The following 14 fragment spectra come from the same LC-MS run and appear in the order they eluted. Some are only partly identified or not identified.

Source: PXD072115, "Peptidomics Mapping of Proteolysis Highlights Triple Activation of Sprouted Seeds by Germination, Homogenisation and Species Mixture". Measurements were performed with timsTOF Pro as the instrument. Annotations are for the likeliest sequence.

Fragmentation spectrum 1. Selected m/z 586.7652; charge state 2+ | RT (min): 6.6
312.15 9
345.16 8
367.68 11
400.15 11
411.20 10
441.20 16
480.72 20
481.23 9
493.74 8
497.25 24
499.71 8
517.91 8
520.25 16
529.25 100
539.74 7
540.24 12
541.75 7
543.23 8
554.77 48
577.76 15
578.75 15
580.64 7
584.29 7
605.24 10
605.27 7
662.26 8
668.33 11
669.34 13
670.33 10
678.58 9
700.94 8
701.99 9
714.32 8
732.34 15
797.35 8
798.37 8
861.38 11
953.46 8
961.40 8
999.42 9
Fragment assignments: b3 (312.15); y4-CH4SO (411.20); b4 (441.20); y8 2+ (480.72); y9-CH4SO 2+ (497.25); y9-H2O 2+ (520.25); y9 2+ (529.25); y5-CH4SO (540.24); precursor-CH4SO 2+ (554.77); precursor-H2O 2+ (577.76); y6-H2O (714.32); y6 (732.34); y7 (861.38); b9-CH4SO (953.46)
Ranked matches:
1) DPVEKEM(+15.99)ATH: 85%
Mass error: -1.8 ppm | Species: Cicer arietinum | Specificity: one end was not made by the enzyme

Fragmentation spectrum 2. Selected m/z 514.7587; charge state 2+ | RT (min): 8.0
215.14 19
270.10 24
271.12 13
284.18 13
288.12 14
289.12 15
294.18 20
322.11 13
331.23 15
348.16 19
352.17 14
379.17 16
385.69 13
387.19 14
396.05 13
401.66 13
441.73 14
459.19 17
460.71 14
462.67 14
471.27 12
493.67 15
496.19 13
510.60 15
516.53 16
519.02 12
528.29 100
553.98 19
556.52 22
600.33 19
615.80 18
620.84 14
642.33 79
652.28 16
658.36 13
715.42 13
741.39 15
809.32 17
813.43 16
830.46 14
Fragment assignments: b3-H2O (270.10); b3 (288.12); b4 (387.19); y4 (528.29); y5 (642.33); y6 (741.39)
Ranked matches:
1) DTAVNPQQR: 80%

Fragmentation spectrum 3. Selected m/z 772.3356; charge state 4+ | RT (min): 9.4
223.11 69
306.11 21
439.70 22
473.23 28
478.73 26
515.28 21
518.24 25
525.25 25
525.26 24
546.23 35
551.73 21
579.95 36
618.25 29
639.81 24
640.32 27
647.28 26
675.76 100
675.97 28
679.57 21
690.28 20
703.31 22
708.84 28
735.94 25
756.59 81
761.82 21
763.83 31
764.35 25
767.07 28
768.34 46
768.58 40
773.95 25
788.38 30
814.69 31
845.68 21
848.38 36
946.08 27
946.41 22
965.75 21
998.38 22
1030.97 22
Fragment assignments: a2 (223.11); y6-NH3 (515.28); a5 (518.24); y17 3+ (525.25); b5 (546.23); b13-H2O 2+ (551.73); b14 2+ (618.25); y14 2+ (639.81); b6 (647.28); b15 2+ (675.76); y31 3+ (946.08)
Ranked matches:
1) SYGTHTGSGGGTGDDYGTHNTRGGGGM(+15.99)TGAVGK: 60%

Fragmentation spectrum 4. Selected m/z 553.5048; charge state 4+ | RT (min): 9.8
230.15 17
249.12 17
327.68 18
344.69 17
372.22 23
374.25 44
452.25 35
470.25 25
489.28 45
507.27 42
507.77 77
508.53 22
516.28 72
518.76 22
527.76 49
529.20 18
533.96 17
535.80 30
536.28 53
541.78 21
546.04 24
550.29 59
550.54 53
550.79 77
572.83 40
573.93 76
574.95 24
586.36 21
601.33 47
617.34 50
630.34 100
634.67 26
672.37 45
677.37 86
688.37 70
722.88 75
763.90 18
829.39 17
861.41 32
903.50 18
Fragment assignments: b2 (249.12); b10 2+ (527.76); y5 (529.20); y16 3+ (573.93)
Ranked matches:
1) TFENPGLTGHHEPHKHGDNS: 60%

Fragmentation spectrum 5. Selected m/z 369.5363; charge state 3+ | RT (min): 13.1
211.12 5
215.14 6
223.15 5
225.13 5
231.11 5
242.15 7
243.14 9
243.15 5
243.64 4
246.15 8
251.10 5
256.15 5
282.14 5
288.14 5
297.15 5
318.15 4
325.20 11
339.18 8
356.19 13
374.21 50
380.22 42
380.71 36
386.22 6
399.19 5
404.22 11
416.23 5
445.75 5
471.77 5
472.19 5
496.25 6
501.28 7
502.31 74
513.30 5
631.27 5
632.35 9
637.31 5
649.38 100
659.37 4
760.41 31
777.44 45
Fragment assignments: internal IQ (242.15); y4-NH3 2+ (243.14); y2 (246.15); y5 2+ (325.20); y3 (374.21); y6-NH3 2+ (380.71); y8-H2O 2+ (501.28); y4 (502.31); y5-NH3 (632.35); y5 (649.38); y6-NH3 (760.41); y6 (777.44)
Ranked matches:
1) SEIQFKQAR: 99%
Mass error: -0.8 ppm | Species: Cicer arietinum | Specificity: one end was not made by the enzyme

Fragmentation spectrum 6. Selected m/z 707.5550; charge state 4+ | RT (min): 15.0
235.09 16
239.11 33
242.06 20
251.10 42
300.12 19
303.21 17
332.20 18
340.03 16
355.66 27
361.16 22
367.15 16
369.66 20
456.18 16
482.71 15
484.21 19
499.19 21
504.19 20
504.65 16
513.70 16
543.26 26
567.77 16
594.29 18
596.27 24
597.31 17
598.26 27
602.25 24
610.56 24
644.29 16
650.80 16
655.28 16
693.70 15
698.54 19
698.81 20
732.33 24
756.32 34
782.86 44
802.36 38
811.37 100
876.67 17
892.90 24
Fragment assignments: b2 (239.11); internal MTGA (361.16); b9-H2O 2+ (369.66); b5 (484.21); y13 2+ (543.26); b7 (598.26); y15 2+ (650.80); b8 (655.28); y16 2+ (732.33); b9 (756.32); y17 2+ (782.86); y18-H2O 2+ (802.36); y18 2+ (811.37); y19 2+ (892.90)
Ranked matches:
1) THTGSGGGTGDDYGTYNTHGGGGGMTGAVGK: 90%
Mass error: +0.3 ppm | Species: Cicer arietinum | Specificity: one end was not made by the enzyme

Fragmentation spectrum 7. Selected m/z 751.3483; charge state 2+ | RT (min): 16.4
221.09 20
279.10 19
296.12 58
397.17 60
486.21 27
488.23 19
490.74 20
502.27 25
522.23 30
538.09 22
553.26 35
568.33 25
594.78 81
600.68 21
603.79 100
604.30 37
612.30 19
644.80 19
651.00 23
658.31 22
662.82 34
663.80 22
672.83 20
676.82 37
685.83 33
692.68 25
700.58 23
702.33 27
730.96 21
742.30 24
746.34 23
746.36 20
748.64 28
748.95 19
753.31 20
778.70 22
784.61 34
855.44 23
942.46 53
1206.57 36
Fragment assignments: y3 (296.12); y4 (397.17); b10 2+ (553.26); b11-H2O 2+ (594.78); b11 2+ (603.79); b12-NH3 2+ (676.82); b8 (855.44); b9 (942.46); b11 (1206.57)
Ranked matches:
1) VDQPRTTGSYTYGG: 90%
Mass error: -1.6 ppm | Species: Cicer arietinum | Specificity: one end was not made by the enzyme

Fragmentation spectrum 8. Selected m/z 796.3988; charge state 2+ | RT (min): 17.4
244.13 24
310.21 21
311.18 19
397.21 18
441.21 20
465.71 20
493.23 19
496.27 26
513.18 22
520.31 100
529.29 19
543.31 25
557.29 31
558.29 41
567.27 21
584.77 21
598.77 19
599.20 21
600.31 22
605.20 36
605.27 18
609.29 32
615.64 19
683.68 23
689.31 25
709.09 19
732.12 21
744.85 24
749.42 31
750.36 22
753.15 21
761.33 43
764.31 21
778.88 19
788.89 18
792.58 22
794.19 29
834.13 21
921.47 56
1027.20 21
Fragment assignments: b2 (244.13); b9 2+ (465.71); y4 (520.31); a5 (529.29); b5 (557.29); y7 (749.42); y9 (921.47)
Ranked matches:
1) DKVDVNGDSAAPIYK: 80%

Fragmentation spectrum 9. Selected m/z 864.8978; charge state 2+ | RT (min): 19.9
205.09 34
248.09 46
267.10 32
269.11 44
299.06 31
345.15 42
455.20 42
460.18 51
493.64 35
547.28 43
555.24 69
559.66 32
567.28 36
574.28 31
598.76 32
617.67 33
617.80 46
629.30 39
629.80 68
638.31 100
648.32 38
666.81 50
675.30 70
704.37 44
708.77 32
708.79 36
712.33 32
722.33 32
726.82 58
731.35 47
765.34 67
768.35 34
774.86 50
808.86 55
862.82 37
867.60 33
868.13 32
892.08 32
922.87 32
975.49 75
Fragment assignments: -
Ranked matches: no reliable match

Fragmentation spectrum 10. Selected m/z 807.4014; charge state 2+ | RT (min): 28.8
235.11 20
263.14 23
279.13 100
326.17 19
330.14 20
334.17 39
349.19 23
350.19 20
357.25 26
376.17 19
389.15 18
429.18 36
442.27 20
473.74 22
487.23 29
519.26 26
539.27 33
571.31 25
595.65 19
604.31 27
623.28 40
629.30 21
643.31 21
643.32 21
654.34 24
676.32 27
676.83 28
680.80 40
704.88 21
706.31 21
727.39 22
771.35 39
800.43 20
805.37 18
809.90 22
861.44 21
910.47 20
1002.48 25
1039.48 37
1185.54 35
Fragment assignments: -
Ranked matches: no peptide assigned

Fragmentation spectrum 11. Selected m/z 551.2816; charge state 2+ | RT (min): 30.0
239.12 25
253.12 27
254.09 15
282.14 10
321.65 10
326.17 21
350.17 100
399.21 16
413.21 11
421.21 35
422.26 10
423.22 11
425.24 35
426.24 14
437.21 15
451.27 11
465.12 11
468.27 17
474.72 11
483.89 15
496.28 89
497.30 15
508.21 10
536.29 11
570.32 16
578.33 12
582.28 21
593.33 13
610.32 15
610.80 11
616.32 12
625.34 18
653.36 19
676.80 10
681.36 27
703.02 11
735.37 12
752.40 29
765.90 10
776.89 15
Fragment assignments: b3-H2O (239.12); y2 (253.12); internal PVE (326.17); y3 (350.17); y4 (421.21); internal PVEV (425.24); internal PVEVA (496.28); b6 (582.28); a7 (653.36); b7 (681.36); b8-NH3 (735.37); b8 (752.40)
Ranked matches:
1) AGQPVEVAPSF: 90%
Mass error: -1.4 ppm | Species: Cicer arietinum | Specificity: one end was not made by the enzyme

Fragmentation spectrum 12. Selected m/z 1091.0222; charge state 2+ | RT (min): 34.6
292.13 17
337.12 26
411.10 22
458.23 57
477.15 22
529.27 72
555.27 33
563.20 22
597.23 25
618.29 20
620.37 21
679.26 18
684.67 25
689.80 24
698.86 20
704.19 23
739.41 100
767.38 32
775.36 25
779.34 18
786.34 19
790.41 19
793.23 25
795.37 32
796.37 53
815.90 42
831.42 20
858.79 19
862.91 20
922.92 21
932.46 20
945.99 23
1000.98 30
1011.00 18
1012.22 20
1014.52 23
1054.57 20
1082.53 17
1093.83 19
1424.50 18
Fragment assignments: y4 (458.23); y5 (529.27); b6-NH3 (679.26); y7 (739.41); b7 (795.37); y20-NH3 2+ (1000.98); y10 (1014.52); precursor-NH3 2+ (1082.53)
Ranked matches:
1) YGDVFNVSGDLSSTPIAPRDA: 90%
Mass error: -4.0 ppm | Species: Cicer arietinum | Specificity: one end was not made by the enzyme

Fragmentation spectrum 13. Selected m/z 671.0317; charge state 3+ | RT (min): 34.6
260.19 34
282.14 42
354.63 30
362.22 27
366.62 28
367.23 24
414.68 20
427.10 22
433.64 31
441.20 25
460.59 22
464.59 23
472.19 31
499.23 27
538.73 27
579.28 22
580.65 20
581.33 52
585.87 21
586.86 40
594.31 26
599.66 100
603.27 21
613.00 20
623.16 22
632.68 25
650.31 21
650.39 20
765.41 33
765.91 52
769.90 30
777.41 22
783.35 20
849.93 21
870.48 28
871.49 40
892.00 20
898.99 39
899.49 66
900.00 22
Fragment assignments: y2 (260.19); b6-H2O (579.28); y11 2+ (585.87); y17 3+ (599.66); y18 3+ (632.68); y12 2+ (650.39); y14 2+ (765.41); y14 2+ iso1 (765.91); y16 2+ (870.48); y17 2+ (898.99); y17 2+ iso1 (899.49)
Ranked matches:
1) DVGPLDDEGVTRVGLLDIK: 90%
Mass error: +4.9 ppm | Species: Cicer arietinum | Specificity: one end was not made by the enzyme

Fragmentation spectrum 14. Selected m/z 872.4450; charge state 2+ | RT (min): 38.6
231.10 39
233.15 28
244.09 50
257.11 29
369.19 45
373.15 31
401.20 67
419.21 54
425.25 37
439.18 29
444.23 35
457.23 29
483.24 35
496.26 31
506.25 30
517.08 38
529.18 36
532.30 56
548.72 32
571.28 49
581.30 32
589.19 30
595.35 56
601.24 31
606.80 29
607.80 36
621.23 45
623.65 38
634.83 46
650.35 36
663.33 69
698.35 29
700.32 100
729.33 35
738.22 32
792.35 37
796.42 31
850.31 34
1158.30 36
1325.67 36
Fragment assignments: y2 (233.15); y4-H2O (401.20); y4 (419.21); y5 (532.30); b7 (700.32); b14 (1325.67)
Ranked matches:
1) GVTQEGQGGVLDAIGETI: 60%